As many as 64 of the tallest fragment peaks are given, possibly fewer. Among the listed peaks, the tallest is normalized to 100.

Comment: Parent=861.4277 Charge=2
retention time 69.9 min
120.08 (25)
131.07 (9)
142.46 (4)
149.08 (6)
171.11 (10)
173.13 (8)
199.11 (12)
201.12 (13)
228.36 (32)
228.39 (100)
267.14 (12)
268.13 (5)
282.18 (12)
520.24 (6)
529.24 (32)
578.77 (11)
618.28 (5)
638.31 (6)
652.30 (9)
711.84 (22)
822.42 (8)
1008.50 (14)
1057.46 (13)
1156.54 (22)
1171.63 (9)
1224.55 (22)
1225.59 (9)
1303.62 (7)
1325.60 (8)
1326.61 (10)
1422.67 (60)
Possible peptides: {"LSVPTSEWQRGDVFT": "high"}
Chemical formula: C77H116N20O25 | Theoretical neutral mass: 1720.8420 Da | Precursor error: -0.7 ppm | Intensity explained: 46% | Bond coverage: 7 of 14 | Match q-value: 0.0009
Assignments:
120.08 (25) "F immonium"
131.07 (9) "n/a"
142.46 (4) "n/a"
149.08 (6) "n/a"
171.11 (10) "int. PT-CO"
173.13 (8) "a2"
199.11 (12) "int. PT"
201.12 (13) "b2"
228.36 (32) "n/a"
228.39 (100) "n/a"
267.14 (12) "y2"
268.13 (5) "n/a"
282.18 (12) "b3-H2O"
520.24 (6) "y5-H2O"
529.24 (32) "n/a"
578.77 (11) "n/a"
618.28 (5) "n/a"
638.31 (6) "n/a"
652.30 (9) "n/a"
711.84 (22) "y12 2+"
822.42 (8) "y7"
1008.50 (14) "y8"
1057.46 (13) "n/a"
1156.54 (22) "n/a"
1171.63 (9) "n/a"
1224.55 (22) "y10"
1225.59 (9) "n/a"
1303.62 (7) "n/a"
1325.60 (8) "y11"
1326.61 (10) "y11 isotope"
1422.67 (60) "y12"

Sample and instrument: The study's record names Homo sapiens and Mus musculus. The study identifies protein partners of endogenous LINE-1 ORF1p in differentiated dopaminergic neurons (human LUHMES and mouse MN9D) by immunoprecipitation with ORF1p antibodies versus rabbit IgG control, followed by quantitative LC-MS/MS. Recorded for this sample: material: differentiated dopaminergic neurons. Enzyme used for proteolysis: trypsin. Peptides were fragmented with HCD and the spectra were recorded on Orbitrap Exploris 480.